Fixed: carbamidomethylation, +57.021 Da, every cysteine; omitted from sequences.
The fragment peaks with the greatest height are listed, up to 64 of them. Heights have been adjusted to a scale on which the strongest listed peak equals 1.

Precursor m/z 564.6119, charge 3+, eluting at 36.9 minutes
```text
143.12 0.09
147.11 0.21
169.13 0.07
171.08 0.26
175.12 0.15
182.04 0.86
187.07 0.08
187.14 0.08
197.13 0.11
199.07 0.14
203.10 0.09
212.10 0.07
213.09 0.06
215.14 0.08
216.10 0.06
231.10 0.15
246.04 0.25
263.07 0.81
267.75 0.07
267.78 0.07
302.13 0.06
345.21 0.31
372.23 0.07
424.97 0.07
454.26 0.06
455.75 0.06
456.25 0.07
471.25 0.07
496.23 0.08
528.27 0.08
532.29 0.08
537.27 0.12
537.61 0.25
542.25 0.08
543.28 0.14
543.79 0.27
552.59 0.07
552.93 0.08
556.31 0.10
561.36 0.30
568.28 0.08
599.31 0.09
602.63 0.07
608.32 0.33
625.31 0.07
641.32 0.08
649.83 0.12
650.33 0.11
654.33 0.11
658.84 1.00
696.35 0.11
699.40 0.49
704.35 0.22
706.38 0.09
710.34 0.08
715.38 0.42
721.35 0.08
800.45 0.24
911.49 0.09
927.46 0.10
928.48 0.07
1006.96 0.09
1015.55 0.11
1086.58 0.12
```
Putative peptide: DM[Oxidation]ITEASQTPKEPTK
Probability correct: 0.99
Not ruled out: n/a
Modified residues: oxidation on M2
Error: +3.2 ppm
Intensity explained: 56%
Backbone bonds with an ion: 9 of 14
Protein match: Large ribosomal subunit protein mL62 (MRPL58, Q14197)
Position in protein: 156-170
Stretches of unproven order: D1-M2, S7-Q8, P10-E12, P13-T14
Assigned peaks:
658.84: y12++
263.07: b2
699.40: y6
715.38: y13++
608.32: y11++
345.21: y3
543.79: y10++
800.45: y7
147.11: y1
231.10: int. TE
543.28: p-CH4SO+++
199.07: b2-CH4SO
1086.58: y10
649.83: y12-H2O++
650.33: y12-NH3++
1015.55: y9
197.13: int. IT-H2O
599.31: y11-H2O++
706.38: y13-H2O++
203.10: int. TE-CO
542.25: b5-CH4SO
187.14: int. IT-CO
215.14: int. IT
456.25: y4-H2O
213.09: int. TE-H2O
216.10: int. SQ
455.75: y8-H2O++
302.13: int. TEA

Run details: In terms of species, the sample is from Homo sapiens. Sample details: strain: NB4; material: cells; medium: RPMI-1640; method: label-free nanoLC-MS/MS, Q Exactive, Top10 HCD. Proteins were digested with trypsin. Note that fragmentation was by HCD.